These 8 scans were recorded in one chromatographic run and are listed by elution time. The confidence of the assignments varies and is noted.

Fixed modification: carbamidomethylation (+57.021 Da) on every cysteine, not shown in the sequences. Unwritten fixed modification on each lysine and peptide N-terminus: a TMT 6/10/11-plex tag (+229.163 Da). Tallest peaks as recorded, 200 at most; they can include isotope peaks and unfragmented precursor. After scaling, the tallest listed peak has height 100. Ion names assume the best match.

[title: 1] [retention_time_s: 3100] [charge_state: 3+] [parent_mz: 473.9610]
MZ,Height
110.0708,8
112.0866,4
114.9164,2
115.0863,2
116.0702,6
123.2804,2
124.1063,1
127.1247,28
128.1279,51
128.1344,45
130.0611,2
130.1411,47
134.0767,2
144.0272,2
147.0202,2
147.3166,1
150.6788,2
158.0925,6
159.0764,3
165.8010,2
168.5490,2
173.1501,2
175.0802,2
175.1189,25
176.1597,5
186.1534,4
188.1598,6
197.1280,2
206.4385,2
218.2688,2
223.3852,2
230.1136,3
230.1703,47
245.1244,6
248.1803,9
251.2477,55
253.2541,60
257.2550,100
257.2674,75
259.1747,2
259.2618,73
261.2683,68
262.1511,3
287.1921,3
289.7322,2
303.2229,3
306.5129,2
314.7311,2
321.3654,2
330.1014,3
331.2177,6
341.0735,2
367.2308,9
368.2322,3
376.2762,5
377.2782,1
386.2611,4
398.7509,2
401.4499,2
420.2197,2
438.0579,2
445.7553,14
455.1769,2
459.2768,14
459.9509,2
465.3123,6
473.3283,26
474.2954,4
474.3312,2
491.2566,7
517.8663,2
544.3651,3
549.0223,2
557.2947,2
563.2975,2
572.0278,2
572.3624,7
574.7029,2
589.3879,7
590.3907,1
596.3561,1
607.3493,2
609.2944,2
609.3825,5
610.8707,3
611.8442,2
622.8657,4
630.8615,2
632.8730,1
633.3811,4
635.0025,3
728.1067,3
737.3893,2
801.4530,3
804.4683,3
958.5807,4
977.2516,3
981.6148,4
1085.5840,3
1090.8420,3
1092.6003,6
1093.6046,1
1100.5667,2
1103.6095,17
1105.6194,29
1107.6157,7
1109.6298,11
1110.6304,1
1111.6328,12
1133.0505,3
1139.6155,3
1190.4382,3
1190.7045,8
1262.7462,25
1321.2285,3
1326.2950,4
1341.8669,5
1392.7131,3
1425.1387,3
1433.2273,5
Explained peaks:
immonium R-17: 112.0866
tag reporter: 127.1247
tag reporter: 128.1279
tag reporter: 128.1344
tag reporter: 130.1411
y1-17: 158.0925
y1: 175.1189
whole tag: 230.1703
y2-17: 245.1244
y2: 262.1511
a1: 303.2229
b1: 331.2177
y4: 420.2197
b2: 459.2768
b4^2: 465.3123
y5: 491.2566
a3: 544.3651
b3: 572.3624
First choice: TQIKASASR [very likely]

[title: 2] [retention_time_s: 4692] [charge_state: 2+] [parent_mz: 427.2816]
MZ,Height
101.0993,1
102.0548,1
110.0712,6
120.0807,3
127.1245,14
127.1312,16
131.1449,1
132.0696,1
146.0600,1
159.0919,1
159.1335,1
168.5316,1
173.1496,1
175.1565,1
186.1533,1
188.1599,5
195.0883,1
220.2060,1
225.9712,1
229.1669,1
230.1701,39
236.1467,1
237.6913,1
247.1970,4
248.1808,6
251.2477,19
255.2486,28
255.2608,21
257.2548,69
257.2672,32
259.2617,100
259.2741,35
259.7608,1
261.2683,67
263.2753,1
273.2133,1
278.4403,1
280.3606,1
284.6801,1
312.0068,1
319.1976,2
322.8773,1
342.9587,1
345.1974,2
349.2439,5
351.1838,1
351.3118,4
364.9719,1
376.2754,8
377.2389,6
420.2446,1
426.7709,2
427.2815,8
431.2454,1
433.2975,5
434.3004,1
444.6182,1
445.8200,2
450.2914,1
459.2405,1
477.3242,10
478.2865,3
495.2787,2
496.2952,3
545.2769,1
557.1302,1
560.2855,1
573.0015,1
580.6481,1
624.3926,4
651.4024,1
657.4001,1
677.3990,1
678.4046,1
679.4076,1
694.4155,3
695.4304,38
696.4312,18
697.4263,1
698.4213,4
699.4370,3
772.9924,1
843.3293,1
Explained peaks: -
First choice: unassigned

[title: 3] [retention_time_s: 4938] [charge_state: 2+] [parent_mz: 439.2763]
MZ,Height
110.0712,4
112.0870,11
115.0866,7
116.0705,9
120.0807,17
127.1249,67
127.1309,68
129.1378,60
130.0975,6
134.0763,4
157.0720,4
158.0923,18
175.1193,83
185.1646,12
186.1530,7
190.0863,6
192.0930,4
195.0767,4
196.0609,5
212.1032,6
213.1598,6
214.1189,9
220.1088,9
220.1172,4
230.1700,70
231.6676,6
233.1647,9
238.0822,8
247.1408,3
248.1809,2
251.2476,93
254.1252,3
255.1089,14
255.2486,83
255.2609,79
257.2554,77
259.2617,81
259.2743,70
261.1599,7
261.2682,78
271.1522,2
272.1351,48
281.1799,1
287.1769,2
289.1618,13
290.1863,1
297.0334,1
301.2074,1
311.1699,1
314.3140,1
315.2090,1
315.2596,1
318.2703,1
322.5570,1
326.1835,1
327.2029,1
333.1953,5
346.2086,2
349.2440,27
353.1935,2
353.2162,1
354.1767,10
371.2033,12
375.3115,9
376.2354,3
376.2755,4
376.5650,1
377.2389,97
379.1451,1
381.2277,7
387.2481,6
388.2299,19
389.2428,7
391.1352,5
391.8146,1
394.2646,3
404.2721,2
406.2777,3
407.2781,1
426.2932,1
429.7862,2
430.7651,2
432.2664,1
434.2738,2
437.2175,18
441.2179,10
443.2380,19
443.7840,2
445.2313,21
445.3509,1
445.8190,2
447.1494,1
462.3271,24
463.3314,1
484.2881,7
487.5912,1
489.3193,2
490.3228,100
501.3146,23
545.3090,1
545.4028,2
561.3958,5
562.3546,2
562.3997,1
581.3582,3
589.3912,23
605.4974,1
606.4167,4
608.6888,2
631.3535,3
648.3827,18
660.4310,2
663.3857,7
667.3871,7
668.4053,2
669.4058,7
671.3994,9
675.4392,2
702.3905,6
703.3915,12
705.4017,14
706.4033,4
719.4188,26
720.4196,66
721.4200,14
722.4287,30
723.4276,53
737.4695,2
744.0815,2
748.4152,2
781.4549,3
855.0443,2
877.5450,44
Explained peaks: -
First choice: no peptide assigned

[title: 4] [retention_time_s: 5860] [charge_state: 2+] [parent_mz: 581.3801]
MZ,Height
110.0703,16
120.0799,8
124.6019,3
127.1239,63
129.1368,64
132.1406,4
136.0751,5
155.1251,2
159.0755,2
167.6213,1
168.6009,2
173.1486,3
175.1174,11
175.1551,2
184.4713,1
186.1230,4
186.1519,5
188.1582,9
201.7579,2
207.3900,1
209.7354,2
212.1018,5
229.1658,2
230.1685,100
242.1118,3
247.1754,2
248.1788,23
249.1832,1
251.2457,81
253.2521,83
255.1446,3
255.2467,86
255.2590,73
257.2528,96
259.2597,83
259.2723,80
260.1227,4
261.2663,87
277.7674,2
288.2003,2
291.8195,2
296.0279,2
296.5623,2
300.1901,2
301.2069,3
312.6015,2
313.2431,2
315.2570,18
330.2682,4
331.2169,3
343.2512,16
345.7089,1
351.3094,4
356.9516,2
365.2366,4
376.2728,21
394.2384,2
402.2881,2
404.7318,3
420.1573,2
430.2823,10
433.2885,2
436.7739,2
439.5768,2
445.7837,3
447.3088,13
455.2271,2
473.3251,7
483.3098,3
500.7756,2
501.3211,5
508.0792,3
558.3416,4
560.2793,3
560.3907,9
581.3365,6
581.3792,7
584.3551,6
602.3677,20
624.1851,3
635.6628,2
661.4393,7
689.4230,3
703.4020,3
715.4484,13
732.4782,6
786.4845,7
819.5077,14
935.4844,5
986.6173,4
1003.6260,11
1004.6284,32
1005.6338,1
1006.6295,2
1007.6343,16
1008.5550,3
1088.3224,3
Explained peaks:
tag reporter: 127.1239
tag reporter: 129.1368
whole tag: 230.1685
a1: 315.2570
b1: 343.2512
y1: 376.2728
a2: 402.2881
b2: 430.2823
y2: 447.3088
a3: 473.3251
b3-18: 483.3098
b3: 501.3211
y3: 560.3907
precursor^2: 581.3792
b4-18: 584.3551
b4: 602.3677
y4: 661.4393
b5: 715.4484
y5: 732.4782
b6: 786.4845
y6: 819.5077
First choice: LSATLAK [very likely]

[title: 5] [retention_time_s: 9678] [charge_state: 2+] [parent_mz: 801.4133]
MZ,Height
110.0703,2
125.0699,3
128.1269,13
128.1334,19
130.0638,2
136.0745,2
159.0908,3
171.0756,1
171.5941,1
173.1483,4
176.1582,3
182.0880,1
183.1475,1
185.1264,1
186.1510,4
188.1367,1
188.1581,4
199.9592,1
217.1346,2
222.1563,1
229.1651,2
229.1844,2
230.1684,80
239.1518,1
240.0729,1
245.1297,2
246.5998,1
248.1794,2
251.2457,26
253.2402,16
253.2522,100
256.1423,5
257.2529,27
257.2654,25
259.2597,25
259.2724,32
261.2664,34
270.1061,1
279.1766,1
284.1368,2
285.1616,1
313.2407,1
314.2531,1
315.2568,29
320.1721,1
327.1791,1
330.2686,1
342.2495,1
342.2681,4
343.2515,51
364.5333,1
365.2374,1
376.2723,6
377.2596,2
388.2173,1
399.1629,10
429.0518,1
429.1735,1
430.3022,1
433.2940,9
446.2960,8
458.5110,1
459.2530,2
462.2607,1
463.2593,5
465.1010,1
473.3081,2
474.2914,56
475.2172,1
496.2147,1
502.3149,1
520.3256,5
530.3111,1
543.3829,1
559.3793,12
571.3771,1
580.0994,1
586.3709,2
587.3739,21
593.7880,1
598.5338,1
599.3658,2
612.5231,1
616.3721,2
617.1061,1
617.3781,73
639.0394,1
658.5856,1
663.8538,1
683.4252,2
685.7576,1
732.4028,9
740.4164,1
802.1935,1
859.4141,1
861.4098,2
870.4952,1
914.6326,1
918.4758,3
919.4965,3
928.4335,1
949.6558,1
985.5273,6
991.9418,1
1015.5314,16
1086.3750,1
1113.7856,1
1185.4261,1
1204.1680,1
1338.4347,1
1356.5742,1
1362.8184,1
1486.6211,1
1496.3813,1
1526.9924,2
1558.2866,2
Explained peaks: -
First choice: none found

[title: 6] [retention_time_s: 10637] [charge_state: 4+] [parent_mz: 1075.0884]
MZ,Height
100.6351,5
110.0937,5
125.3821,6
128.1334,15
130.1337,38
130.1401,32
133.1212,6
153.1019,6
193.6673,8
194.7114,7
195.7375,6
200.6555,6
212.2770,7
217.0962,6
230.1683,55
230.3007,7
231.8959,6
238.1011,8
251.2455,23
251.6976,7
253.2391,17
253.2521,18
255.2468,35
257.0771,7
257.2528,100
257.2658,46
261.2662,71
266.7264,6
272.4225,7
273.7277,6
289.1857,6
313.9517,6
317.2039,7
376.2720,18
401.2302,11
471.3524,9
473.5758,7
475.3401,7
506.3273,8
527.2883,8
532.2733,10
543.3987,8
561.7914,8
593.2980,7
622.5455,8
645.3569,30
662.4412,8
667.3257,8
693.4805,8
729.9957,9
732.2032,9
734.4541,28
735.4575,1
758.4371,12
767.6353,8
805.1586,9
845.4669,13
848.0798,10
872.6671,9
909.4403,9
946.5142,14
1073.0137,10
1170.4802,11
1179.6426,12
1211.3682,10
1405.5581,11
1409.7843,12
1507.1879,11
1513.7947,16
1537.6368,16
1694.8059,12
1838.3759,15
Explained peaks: -
First choice: no confident match

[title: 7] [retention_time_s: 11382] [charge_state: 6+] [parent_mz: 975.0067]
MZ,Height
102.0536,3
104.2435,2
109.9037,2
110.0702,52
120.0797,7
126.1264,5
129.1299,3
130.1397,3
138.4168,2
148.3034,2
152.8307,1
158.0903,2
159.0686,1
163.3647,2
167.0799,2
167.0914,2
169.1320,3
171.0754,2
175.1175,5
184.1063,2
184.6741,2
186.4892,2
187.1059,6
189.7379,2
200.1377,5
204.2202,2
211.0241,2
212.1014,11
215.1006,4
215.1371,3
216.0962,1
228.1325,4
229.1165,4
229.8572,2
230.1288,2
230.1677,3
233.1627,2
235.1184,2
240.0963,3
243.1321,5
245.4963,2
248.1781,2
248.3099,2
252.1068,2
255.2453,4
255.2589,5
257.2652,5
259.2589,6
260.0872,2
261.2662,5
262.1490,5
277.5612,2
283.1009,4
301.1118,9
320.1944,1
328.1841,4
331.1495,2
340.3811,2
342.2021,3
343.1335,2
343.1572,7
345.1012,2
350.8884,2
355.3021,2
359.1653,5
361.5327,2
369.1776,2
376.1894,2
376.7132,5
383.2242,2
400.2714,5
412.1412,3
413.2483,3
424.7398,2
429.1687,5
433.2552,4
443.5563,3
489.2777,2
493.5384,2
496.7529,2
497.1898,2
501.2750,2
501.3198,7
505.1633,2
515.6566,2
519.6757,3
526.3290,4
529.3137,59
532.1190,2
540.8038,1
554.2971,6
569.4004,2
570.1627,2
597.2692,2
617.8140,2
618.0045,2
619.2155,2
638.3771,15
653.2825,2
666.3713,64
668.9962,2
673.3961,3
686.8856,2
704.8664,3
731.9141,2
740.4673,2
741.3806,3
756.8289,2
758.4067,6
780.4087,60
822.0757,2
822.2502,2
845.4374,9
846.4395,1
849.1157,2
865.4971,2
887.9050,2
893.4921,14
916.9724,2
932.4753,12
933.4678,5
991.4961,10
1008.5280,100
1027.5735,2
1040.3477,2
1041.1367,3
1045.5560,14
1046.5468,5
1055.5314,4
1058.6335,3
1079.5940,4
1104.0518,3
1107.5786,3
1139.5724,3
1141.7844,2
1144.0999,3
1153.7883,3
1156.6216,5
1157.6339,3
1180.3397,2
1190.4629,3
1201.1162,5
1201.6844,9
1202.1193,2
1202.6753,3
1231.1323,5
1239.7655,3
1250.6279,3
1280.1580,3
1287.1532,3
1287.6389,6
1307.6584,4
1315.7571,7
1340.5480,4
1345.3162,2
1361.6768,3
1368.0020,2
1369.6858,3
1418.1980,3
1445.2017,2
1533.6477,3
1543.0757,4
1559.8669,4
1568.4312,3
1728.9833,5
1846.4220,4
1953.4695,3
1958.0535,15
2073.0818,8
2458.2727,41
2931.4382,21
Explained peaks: -
First choice: no reliable match

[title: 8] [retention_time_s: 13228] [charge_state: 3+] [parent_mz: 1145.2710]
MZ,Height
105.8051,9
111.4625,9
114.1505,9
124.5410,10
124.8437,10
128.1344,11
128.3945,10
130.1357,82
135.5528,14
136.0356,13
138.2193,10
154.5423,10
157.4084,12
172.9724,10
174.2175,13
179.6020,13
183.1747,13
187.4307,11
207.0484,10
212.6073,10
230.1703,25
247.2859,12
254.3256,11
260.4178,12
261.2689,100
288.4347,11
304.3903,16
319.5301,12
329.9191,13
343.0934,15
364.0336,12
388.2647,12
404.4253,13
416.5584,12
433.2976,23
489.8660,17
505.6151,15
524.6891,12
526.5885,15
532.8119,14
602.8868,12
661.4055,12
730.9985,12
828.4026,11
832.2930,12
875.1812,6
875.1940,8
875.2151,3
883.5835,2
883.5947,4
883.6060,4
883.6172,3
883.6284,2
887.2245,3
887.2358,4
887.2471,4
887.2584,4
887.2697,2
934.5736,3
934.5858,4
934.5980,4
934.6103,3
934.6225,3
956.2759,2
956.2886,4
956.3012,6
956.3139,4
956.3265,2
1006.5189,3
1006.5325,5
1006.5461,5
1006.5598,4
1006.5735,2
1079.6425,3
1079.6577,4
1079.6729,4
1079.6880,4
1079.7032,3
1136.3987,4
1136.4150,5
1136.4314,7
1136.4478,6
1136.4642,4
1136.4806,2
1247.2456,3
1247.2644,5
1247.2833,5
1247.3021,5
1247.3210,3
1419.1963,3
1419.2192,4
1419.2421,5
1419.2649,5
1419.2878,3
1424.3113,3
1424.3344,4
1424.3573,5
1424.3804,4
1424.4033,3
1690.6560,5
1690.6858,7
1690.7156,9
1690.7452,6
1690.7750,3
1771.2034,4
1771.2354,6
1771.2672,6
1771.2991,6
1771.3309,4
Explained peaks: -
First choice: unknown

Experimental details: The origin of the sample is Mytilus galloprovincialis. Protein extraction, acetone precipitation, TCEP reduction, iodoacetamide alkylation, trypsin digestion, TMT10plex labelling, multiplexing and pre-fractionation into 8 fractions; LC-ESI-MS/MS on an LTQ Orbitrap Elite. The sample: material: oocytes; multiplexed conditions: seawater control, DMSO 1.5 M, ethylene glycol 1.5 M, each cryoprotectant with flash freezing or monitored slow freezing; fraction: 7. The peptides come from proteins digested with trypsin. The instrument in this experiment was LTQ Orbitrap Elite.